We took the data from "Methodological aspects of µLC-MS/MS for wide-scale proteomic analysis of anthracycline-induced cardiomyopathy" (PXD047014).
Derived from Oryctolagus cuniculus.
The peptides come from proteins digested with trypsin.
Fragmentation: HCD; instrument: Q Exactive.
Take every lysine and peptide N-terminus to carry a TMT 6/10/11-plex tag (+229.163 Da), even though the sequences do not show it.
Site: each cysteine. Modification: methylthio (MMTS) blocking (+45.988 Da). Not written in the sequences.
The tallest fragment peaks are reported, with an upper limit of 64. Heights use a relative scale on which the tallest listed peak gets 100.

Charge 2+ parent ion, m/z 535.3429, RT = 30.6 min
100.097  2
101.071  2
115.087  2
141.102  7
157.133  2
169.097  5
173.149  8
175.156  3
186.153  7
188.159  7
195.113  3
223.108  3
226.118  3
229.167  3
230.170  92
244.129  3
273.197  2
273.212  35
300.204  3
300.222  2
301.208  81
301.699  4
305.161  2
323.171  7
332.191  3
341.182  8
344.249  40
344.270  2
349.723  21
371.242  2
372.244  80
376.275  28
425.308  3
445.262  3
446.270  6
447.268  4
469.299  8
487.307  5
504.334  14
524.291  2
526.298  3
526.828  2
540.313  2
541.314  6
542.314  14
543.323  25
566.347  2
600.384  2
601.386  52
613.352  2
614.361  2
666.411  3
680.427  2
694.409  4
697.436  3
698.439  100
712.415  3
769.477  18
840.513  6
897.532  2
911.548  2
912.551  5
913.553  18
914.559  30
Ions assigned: 141.102 = int AP-CO; 169.097 = int AP; 195.113 = int PP; 226.118 = int PAG; 230.170 = tag ion; 273.212 = a1; 301.208 = b1; 323.171 = int PPAG; 344.249 = a2; 349.723 = y5^2; 372.244 = b2; 376.275 = y1; 469.299 = b3; 487.307 = y3-NH3; 504.334 = y3; 526.828 = parent-NH3^2; 566.347 = b4; 601.386 = y4; 666.411 = a6; 694.409 = b6; 698.439 = y5; 769.477 = y6
Plausible peptides:
- AAPPAGK, 0.75
- other, 0.25
Neutral mass: 1068.671 Da